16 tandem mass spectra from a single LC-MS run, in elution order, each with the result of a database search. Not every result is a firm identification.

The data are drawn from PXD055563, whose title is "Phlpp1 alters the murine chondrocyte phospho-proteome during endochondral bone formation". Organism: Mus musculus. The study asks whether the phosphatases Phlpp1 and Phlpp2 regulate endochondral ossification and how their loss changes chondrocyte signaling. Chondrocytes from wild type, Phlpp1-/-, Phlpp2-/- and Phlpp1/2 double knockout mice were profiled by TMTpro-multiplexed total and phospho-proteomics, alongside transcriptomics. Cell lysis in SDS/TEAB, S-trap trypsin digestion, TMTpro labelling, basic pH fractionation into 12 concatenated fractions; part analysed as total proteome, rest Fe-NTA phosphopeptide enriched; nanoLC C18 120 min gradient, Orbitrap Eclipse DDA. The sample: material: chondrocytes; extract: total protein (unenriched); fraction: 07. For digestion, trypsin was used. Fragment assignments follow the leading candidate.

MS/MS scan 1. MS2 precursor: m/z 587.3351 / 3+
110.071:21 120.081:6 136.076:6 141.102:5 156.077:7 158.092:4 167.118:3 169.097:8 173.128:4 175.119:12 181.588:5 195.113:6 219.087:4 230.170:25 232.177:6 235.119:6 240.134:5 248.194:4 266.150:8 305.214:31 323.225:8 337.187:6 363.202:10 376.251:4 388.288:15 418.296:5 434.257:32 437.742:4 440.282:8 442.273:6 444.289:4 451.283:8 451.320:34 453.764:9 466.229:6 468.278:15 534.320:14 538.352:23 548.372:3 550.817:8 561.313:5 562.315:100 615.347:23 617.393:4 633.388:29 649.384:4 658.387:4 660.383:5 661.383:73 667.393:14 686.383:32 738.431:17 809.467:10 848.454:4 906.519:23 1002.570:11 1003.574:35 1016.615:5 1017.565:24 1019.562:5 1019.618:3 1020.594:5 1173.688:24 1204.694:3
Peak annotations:
175.119 y1 +R
442.273 b1 +(+304.21)-H
667.393 b4 +GAP
738.431 b5 +A
809.467 b6 +A
906.519 b7 +P
453.764 b7++
158.092 y1-NH3
649.384 b4-H2O
110.071 imm(H)
Best match: (+304.21)-HGAPAAPSPPPRGSR via the M+1 peak - 0.30

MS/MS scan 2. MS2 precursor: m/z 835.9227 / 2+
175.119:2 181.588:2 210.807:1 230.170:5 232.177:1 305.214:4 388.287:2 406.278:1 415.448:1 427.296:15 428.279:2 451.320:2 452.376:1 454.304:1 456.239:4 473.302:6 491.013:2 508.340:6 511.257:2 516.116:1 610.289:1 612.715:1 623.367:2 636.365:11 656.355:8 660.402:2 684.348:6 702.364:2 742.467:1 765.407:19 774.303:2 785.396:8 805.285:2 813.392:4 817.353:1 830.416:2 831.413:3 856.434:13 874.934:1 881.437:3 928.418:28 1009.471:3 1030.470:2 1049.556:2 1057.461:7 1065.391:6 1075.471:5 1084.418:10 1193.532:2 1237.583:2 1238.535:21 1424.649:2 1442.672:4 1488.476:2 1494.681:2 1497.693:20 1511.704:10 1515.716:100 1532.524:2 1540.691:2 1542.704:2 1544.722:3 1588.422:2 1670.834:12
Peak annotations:
451.320 y1 +K(+304.21)
456.239 b1 +(+304.21)-E(+21.98)
684.348 b3 +VE
813.392 b4 +E
928.418 b5 +D
1057.461 b6 +E
656.355 a3
785.396 a4
1670.834 parent
305.214 cleaved tag
Best match: (+304.21)-EVEEDEYK(+304.21) + a sodium ion in place of a proton (+21.982 Da) (site open) - 0.40

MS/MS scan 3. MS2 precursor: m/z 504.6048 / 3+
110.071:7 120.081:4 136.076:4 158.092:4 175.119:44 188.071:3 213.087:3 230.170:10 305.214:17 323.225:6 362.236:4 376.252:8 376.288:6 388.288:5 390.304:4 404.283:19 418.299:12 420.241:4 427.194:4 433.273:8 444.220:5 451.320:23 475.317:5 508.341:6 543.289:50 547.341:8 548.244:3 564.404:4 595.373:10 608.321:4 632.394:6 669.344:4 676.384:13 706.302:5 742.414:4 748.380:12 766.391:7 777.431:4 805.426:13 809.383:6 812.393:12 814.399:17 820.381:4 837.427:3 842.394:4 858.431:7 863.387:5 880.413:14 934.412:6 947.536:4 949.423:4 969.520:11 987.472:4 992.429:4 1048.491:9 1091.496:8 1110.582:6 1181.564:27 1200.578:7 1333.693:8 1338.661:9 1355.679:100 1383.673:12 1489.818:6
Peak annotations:
175.119 y1 +R
444.220 y4 +GPD
543.289 y5 +V
880.413 y8 +SLD(+21.98)
404.283 b1 +(+304.21)-V
632.394 b3 +VE
969.520 b6 +SLD(+21.98)
158.092 y1-NH3
427.194 y4-NH3
863.387 y8-NH3
992.429 y9-NH3
1091.496 y10-NH3
376.288 a1
305.214 cleaved tag
Best match: (+304.21)-VVESLDVGPDR with a sodium ion in place of a proton (+21.982 Da); the site is not settled - 0.90
Protein's organism: Mus musculus

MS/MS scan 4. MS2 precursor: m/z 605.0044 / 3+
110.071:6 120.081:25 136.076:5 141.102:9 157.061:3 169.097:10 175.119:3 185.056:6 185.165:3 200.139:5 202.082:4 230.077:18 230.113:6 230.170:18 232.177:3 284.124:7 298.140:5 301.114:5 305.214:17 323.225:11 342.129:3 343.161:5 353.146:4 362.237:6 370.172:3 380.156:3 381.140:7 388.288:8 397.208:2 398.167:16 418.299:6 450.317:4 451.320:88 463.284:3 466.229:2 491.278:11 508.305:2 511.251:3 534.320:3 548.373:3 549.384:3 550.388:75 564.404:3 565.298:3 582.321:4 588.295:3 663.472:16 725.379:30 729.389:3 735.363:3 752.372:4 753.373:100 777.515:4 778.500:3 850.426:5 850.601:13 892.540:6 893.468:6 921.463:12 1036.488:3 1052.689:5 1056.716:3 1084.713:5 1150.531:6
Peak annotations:
451.320 y1 +K(+304.21)
550.388 y2 +V
663.472 y3 +I
777.515 y4 +N
892.540 y5 +N(+0.98)
362.237 b1 +(+304.21)-G
491.278 b2 +E
753.373 b4 +DF
850.426 b5 +P
921.463 b6 +A
1036.488 b7 +N(+0.98)
1150.531 b8 +N
588.295 b3-H2O
735.363 b4-H2O
463.284 a2
725.379 a4
893.468 a6
141.102 internal-PA-CO
169.097 internal-PA
202.082 internal-N(+0.98)N-CO
230.077 internal-N(+0.98)N
284.124 internal-PAN(+0.98)
301.114 internal-AN(+0.98)N
343.161 internal-N(+0.98)NI
398.167 internal-PAN(+0.98)N
511.251 internal-PAN(+0.98)NI
120.081 imm(F)
305.214 cleaved tag
Best match: (+304.21)-GEDFPAN(+0.98)NIVK(+304.21) - 0.85 / (+304.21)-GEDFPANN(+0.98)IVK(+304.21) - 0.10
The peaks do not settle the modification site.
Theoretical neutral mass: 1811.9915 Da
Bond coverage: 9 of 10
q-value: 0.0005
Protein's organism: Mus musculus

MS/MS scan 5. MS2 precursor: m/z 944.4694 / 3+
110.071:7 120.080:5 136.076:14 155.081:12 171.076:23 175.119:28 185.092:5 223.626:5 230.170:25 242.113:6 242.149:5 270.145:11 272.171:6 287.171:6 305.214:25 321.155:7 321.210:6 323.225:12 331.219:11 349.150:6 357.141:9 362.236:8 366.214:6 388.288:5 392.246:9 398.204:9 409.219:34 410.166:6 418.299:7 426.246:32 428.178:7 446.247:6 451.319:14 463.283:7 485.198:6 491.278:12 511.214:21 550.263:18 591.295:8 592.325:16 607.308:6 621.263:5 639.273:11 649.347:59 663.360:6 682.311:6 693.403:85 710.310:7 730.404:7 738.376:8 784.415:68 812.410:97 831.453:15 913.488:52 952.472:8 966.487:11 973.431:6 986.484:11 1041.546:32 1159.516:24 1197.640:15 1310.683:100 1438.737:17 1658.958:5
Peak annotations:
175.119 y1 +R
272.171 y2 +P
426.246 y4 +PG
693.403 y7 +PGL
913.488 y9 +GY
1041.546 y10 +Q
1197.640 y12 +GV
1310.683 y13 +P(+15.99)
1438.737 y15 +GA
362.236 b1 +(+304.21)-G
491.278 b2 +E
592.325 b3 +T
649.347 b4 +G
812.410 b5 +Y
966.487 b7 +PG
409.219 y4-NH3
463.283 a2
784.415 a5
155.081 internal-PG
171.076 internal-P(+15.99)G
185.092 internal-PS
242.113 internal-GPS
270.145 internal-P(+15.99)GV
349.150 internal-QGY
357.141 internal-PSGD
398.204 internal-P(+15.99)GVQ
428.178 internal-PSGDA
485.198 internal-PSGDAG
511.214 internal-PGPSGD
136.076 imm(Y)
305.214 cleaved tag
Best match: (+304.21)-GETGYPGPSGDAGAP(+15.99)GVQGYPGLPGPR - 0.75

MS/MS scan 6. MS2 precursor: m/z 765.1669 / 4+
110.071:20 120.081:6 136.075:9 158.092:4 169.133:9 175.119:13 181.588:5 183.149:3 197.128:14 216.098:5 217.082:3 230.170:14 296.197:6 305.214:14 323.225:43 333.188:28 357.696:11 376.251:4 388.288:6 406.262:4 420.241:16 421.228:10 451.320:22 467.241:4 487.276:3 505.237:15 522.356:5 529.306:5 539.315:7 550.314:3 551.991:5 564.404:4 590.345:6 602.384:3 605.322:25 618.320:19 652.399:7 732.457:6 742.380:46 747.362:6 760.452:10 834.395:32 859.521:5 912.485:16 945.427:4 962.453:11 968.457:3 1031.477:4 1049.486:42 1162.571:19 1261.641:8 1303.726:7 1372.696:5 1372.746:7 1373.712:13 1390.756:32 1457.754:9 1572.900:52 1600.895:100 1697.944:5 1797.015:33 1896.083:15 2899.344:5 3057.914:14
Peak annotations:
175.119 y1 +R
962.453 y9
1049.486 y10 +S
1162.571 y11 +L
742.380 y14++ +LAH
732.457 b4
158.092 y1-NH3
945.427 y9-NH3
1031.477 y10-H2O
110.071 imm(H)
305.214 cleaved tag
Best match: (+304.21)-VQSLQLHPDLHLAHLSASTDLNEGR via the M+2 peak - 0.85
Theoretical neutral mass: 3054.6171 Da
Bond coverage: 6 of 24
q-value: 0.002
Protein's organism: Mus musculus

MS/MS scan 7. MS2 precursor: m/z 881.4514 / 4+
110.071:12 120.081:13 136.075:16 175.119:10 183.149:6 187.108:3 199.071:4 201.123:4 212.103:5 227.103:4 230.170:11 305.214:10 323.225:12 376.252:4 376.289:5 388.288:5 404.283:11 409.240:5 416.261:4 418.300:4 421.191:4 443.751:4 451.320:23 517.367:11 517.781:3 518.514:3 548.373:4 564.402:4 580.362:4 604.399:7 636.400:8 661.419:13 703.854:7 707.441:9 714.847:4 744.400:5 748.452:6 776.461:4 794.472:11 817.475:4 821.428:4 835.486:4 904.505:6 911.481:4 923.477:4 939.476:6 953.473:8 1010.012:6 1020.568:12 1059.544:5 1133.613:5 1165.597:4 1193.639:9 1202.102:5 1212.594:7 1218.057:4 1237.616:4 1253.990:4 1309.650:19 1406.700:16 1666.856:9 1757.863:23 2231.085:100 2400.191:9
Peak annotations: no assignments
Best match: none found

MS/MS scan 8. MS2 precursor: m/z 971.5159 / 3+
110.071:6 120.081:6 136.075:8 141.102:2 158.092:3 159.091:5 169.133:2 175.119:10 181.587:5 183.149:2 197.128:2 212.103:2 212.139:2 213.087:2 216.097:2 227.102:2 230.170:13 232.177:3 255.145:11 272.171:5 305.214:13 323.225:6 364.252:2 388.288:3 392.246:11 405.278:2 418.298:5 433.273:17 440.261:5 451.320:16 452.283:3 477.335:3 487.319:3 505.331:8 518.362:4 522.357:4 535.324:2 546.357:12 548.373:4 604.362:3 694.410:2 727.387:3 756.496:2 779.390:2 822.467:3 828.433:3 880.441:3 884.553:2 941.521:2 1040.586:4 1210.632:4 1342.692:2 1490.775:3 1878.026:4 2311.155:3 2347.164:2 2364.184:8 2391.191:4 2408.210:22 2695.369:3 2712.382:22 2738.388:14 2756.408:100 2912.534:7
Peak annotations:
175.119 y1 +R
272.171 y2 +P
440.261 y4 +PA
727.387 y6 +WT
828.433 y7 +T
941.521 y8 +I
1040.586 y9 +V
2311.155 y20
2408.210 y21 +P
392.246 b1 +(+304.21)-S
505.331 b2 +I
158.092 y1-NH3
255.145 y2-NH3
2391.191 y21-NH3
487.319 b2-H2O
364.252 a1
477.335 a2
2912.534 parent
136.075 imm(Y)
159.091 imm(W)
305.214 cleaved tag
Best match: (+304.21)-SIPPYNTEVTETTIVITWTPAPR plus a sodium ion in place of a proton (+21.982 Da), site not determined - 0.40

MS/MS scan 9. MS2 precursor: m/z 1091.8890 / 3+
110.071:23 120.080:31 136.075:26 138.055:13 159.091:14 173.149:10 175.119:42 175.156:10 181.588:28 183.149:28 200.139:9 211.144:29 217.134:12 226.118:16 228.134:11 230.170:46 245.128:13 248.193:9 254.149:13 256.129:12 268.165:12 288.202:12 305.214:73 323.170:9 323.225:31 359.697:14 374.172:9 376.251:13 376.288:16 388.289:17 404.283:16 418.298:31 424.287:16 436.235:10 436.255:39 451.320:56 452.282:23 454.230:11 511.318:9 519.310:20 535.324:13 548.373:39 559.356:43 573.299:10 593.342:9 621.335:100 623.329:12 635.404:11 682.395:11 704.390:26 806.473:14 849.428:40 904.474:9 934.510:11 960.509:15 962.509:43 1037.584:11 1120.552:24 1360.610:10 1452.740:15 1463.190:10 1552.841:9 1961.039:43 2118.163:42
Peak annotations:
175.119 y1 +R
288.202 y2 +L
559.356 y5 +ATV
904.474 y8 +TED
1120.552 y10 +SE
436.255 b1 +(+304.21)-M
621.335 b3 +GQ
849.428 b5 +PM
962.509 b6 +L
593.342 a3
323.170 internal-PPQ
454.230 internal-PQLD
305.214 cleaved tag
Best match: (+304.21)-MGQPMLPILPPQLDSNDSETEDATVLR via the M+2 peak - 0.90
Theoretical neutral mass: 3270.6437 Da
Bond coverage: 9 of 26
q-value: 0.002
Protein's organism: Mus musculus

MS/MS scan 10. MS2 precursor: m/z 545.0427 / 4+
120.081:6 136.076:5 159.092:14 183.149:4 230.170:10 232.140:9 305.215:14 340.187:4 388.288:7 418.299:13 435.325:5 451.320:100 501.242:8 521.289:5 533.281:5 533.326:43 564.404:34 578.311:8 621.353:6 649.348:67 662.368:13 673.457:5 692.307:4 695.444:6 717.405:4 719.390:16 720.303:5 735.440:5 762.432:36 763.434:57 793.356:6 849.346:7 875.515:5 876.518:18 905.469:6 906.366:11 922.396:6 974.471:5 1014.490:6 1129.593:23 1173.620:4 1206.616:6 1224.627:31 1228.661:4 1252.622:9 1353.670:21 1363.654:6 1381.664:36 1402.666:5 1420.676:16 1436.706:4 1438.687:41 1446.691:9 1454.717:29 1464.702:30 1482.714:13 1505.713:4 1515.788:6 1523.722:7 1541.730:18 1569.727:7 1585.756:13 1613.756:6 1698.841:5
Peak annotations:
451.320 y1 +K(+304.21)
564.404 y2 +I
695.444 y3 +M
1173.620 y7
1515.788 y10 +GWV
418.299 b1 +(+304.21)-L
533.326 b2 +D
662.368 b3 +E
719.390 b4 +G
905.469 b5 +W
1381.664 b9
1482.714 b10 +T
1613.756 b11 +M
578.311 y7-H2O++
1363.654 b9-H2O
1464.702 b10-H2O
1353.670 a9
1454.717 a10
1585.756 a11
159.092 imm(W)
305.215 cleaved tag
Best match: (+304.21)-LDEGWVPLETMIK(+304.21) and a calcium ion in place of two protons (+37.947 Da), position not fixed by the fragments - 0.90
Protein's organism: Mus musculus

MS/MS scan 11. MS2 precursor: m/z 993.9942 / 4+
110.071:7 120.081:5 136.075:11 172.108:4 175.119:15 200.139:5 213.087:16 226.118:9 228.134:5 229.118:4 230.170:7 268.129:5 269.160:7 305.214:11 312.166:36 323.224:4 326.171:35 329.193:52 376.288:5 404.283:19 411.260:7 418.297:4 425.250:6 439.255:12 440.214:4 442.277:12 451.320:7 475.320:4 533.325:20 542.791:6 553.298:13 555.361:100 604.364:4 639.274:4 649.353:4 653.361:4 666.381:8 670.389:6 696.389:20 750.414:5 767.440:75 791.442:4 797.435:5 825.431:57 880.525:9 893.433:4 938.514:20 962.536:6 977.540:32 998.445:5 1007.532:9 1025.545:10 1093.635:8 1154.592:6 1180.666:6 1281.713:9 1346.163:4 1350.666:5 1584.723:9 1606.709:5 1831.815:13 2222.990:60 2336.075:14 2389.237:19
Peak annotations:
175.119 y1 +R
329.193 y3 +PG
442.277 y4 +L
555.361 y5 +L
670.389 y6 +D
767.440 y7 +P
880.525 y8 +I
1093.635 y10 +VN
1180.666 y11 +S
1281.713 y12 +T
404.283 b1 +(+304.21)-V
533.325 b2 +E
696.389 b3 +Y
825.431 b4 +E
938.514 b5 +L
1025.545 b6 +S
1154.592 b7 +E
1606.709 b11
1831.815 b13 +PQ
2222.990 b16 +YLD
2336.075 b17 +L
312.166 y3-NH3
425.250 y4-NH3
653.361 y6-NH3
750.414 y7-NH3
977.540 y9-NH3
1007.532 b6-H2O
376.288 a1
797.435 a4
200.139 internal-NI-CO
213.087 internal-PD
226.118 internal-PQ
228.134 internal-NI
229.118 internal-LD
326.171 internal-DLP
439.255 internal-LDLP
440.214 internal-NIPD
136.075 imm(Y)
305.214 cleaved tag
Best match: (+304.21)-VEYELSEEGDEPQYLDLPSTATSVNIPDLLPGR and a sodium ion in place of a proton (+21.982 Da), position not fixed by the fragments - 0.90
Protein's organism: Mus musculus

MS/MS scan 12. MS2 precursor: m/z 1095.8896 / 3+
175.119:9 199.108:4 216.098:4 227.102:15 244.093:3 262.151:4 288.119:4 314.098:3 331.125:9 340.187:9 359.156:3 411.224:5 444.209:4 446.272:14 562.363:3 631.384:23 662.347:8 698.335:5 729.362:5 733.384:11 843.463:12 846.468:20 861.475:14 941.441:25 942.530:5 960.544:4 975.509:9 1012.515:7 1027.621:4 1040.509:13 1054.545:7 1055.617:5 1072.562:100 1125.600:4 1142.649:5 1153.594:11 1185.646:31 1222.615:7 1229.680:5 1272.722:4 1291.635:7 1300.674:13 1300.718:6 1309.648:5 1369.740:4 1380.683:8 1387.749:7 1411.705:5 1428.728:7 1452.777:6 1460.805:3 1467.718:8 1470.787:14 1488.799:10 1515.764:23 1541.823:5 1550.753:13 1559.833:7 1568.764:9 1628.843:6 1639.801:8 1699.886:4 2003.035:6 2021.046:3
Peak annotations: no assignments
Best match: not identified

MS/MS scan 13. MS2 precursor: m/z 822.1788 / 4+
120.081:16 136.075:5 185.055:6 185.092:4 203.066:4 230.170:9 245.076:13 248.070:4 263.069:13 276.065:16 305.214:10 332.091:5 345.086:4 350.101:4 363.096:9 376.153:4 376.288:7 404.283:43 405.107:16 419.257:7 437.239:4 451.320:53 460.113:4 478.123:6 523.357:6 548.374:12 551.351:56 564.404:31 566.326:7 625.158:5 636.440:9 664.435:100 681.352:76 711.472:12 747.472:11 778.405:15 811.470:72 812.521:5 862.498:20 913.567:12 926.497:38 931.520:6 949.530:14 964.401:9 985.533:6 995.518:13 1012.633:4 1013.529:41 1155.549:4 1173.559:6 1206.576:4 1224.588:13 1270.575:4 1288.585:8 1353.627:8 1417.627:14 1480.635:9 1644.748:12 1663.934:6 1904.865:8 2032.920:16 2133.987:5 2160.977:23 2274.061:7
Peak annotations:
451.320 y1 +K(+304.21)
564.404 y2 +I
711.472 y3 +F
812.521 y4 +T
913.567 y5 +T
1012.633 y6 +V
419.257 b1 +(+304.21)-N
566.326 b2 +F
681.352 b3 +D
778.405 b4 +P
1644.748 b11
1904.865 b13 +PY
2032.920 b14 +Q
2160.977 b15 +Q
2274.061 b16 +L
376.153 internal-DPY
437.239 internal-PPIE
120.081 imm(F)
136.075 imm(Y)
305.214 cleaved tag
Best match: (+304.21)-NFDPPIEEFNDPYQQLVTTFIK(+304.21) with a sodium ion in place of a proton (+21.982 Da); the site is not settled - 0.90
Protein's organism: Mus musculus

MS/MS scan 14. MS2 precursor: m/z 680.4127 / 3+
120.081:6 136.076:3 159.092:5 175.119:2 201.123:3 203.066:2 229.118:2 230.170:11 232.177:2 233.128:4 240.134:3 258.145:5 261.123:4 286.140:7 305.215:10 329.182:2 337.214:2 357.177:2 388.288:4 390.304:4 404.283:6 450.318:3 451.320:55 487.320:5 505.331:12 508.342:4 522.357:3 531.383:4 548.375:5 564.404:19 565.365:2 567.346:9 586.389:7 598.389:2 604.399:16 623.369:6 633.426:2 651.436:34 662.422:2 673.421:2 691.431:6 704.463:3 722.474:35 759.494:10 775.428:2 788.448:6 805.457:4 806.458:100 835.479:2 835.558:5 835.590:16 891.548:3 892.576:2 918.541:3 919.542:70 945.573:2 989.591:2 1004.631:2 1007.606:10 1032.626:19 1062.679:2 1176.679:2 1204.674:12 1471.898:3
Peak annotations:
451.320 y1 +K(+304.21)
564.404 y2 +L
651.436 y3 +S
722.474 y4 +A
835.558 y5 +I
892.576 y6 +G
1007.606 y7 +N(+0.98)
505.331 b2 +(+304.21)-IS
604.399 b3 +V
691.431 b4 +S
806.458 b5 +D
919.542 b6 +L
1032.626 b7 +I
1204.674 b9 +N(+0.98)G
633.426 y3-H2O
704.463 y4-H2O
989.591 y7-H2O
487.320 b2-H2O
586.389 b3-H2O
673.421 b4-H2O
788.448 b5-H2O
390.304 a1
891.548 a6
1004.631 a7
1176.679 a9
201.123 internal-SL
203.066 internal-SD
229.118 internal-DL
286.140 internal-IN(+0.98)G
329.182 internal-GIAS
357.177 internal-N(+0.98)GIA
305.215 cleaved tag
Best match: (+304.21)-ISVSDLIN(+0.98)GIASLK(+304.21) - 0.99
Theoretical neutral mass: 2038.2171 Da
Bond coverage: 12 of 13
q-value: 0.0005
Protein's organism: Mus musculus

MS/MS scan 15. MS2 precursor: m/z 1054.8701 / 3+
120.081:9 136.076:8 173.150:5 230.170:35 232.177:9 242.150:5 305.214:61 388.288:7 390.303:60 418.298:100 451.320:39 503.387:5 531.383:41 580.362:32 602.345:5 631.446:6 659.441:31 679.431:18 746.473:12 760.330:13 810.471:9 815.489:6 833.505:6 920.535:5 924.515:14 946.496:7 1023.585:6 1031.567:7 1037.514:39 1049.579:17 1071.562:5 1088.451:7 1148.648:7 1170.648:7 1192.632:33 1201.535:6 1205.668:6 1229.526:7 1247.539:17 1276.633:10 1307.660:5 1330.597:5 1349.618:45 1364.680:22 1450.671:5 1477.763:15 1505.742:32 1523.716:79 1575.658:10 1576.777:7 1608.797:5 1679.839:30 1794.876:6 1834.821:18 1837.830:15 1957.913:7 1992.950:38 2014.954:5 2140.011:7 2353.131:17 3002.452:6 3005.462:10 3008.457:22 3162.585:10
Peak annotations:
451.320 y1 +K(+304.21)
580.362 y2 +E
679.431 y3 +V
810.471 y4 +M
924.515 y5 +N
1023.585 y6 +V
1170.648 y7 +F
1307.660 y8 +D(+21.98)
1364.680 y9 +G
1477.763 y10 +L
1608.797 y11 +M
1679.839 y12 +A
1794.876 y13 +D
2014.954 y15 +GY
418.298 b1 +(+304.21)-I
531.383 b2 +L
659.441 b3 +Q
746.473 b4 +S
833.505 b5 +S
920.535 b6 +S
1049.579 b7 +E
1148.648 b8 +V
1205.668 b9 +G
1992.950 b16
2140.011 b17 +F
2353.131 b19 +VN
815.489 b5-H2O
1031.567 b7-H2O
390.303 a1
503.387 a2
631.446 a3
3162.585 parent
242.150 internal-LQ
120.081 imm(F)
136.076 imm(Y)
305.214 cleaved tag
Best match: (+304.21)-ILQSSSEVGYDAMLGDFVNMVEK(+304.21) with a sodium ion in place of a proton (+21.982 Da) (unlocalised) - 0.90
Protein's organism: Mus musculus

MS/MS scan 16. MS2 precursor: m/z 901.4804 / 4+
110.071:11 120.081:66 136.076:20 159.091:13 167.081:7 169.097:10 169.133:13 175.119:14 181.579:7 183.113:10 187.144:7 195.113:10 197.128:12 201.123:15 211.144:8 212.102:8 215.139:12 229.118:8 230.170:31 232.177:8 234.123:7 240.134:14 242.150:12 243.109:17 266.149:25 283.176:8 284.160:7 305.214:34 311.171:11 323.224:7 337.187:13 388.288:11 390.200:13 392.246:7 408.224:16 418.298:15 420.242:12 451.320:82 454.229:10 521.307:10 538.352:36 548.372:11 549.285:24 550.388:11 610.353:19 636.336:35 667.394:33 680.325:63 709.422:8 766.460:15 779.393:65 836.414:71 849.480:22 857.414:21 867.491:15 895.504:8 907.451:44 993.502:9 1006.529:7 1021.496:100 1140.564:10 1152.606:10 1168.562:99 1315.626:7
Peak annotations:
451.320 y1 +K(+304.21)
538.352 y2 +S
667.394 y3 +E
766.460 y4 +V
895.504 y5 +E
420.242 b1 +(+304.21)-D
549.285 b2 +E
680.325 b3 +M
779.393 b4 +V
836.414 b5 +G
907.451 b6 +A
1021.496 b7 +N
1168.562 b8 +F
1315.626 b9 +F
1006.529 y6-NH3
392.246 a1
993.502 a7
1140.564 a8
169.097 internal-PA
183.113 internal-LS-H2O
187.144 internal-LT-CO
195.113 internal-PP
197.128 internal-LT-H2O
201.123 internal-LS
215.139 internal-LT
229.118 internal-LD
240.134 internal-PAA
242.150 internal-LQ
243.109 internal-GAN
266.149 internal-PPA
311.171 internal-PAAA
337.187 internal-PPAA
408.224 internal-PPAAA
521.307 internal-PPAAAL
120.081 imm(F)
305.214 cleaved tag
Best match: (+304.21)-DEMVGANFFLTLSTPPAAALDLQEVESK(+304.21) via the M+1 peak - 0.99
Theoretical neutral mass: 3600.8882 Da
Bond coverage: 14 of 27
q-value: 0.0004
Protein's organism: Mus musculus